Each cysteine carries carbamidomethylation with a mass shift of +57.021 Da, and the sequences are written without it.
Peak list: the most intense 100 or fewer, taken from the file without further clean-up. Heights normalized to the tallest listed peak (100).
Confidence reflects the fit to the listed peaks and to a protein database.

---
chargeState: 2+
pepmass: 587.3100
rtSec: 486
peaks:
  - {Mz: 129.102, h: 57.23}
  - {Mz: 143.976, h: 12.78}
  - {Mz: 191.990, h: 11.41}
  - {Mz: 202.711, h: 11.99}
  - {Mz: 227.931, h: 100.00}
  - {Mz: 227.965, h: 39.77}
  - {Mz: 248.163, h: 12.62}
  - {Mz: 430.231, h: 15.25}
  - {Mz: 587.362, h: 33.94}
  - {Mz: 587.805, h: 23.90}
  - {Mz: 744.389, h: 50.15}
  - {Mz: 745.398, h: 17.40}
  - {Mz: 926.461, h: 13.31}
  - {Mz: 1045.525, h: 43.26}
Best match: KTEAPAAQETK
Posterior probability: 0.90
Modified residues: none
Error: +1.5 ppm
Backbone bonds with an ion: 3 of 10
Stretches of unproven order: T2-A4, P5-E9, T10-K11
Annotated peaks:
mz,ion
129.102,y1-H2O
248.163,y2
430.231,b4
744.389,y7
745.398,y7 isotope
926.461,b9
1045.525,y10

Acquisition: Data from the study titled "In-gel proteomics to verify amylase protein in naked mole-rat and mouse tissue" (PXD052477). Organisms in this study: Mus musculus and Heterocephalus glaber. Tissue homogenized in RIPA, SDS-PAGE, gel bands (22-65 kDa) excised, reduced, alkylated, trypsin digested, StageTip cleanup; nanoLC C18 on Orbitrap Exploris 480 with FAIMS (-40/-60 V), DDA top 12. Recorded for this sample: extract: in-gel tryptic digest. Digestion of the proteins employed trypsin. Fragmentation was carried out by HCD, with Orbitrap Exploris 480 as the instrument.